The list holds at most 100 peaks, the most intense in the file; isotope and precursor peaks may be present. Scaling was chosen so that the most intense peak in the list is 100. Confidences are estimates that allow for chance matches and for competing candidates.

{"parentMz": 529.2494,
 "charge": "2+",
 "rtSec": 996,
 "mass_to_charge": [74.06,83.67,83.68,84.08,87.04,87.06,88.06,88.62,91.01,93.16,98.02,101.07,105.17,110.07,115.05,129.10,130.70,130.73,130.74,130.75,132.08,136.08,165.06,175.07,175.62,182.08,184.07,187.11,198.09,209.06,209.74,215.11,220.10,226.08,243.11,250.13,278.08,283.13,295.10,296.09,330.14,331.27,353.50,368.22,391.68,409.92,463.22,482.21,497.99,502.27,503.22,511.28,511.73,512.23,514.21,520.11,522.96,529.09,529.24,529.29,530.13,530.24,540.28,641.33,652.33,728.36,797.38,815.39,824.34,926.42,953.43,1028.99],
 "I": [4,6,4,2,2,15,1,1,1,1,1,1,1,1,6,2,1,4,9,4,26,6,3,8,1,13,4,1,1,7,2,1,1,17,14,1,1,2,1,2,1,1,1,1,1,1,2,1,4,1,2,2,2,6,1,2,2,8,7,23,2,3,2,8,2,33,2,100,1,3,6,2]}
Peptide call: NQSSTRTTY 0.99
Molecular formula: C42H68N14O18
Monoisotopic mass: 1056.4836 Da
Precursor mass error: +0.6 ppm
Explained intensity: 56%
Bonds covered: 6 of 8
Order taken from the database: N1-Q2, R6-T7
What each peak is: y7 (815.39), y6 (728.36), b2-17 (226.08), a1 (87.06), b2 (243.11), y1 (182.08), y5 (641.33), int SS (175.07), immonium Y (136.08), immonium T (74.06), y8-17 (926.42), y4 (540.28), y8-18^2+ (463.22), y7-18 (797.38), y2 (283.13), immonium Q (101.07), b3 (330.14), a2 (215.11), a1 isotope (88.06)

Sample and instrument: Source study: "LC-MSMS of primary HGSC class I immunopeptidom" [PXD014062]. The sample comes from Homo sapiens. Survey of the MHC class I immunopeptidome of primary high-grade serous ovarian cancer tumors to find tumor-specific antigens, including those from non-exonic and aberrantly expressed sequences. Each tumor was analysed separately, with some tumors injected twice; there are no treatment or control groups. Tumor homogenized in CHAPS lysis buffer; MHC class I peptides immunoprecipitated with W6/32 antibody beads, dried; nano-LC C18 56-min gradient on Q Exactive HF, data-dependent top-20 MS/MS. Sample conditions: material: ovarian tumor tissue; clinical group: high-grade serous ovarian carcinoma; extract: MHC class I immunoprecipitated peptides (W6/32). No protease step here; the peptides were measured undigested. What were the spectra measured on? Q Exactive HF.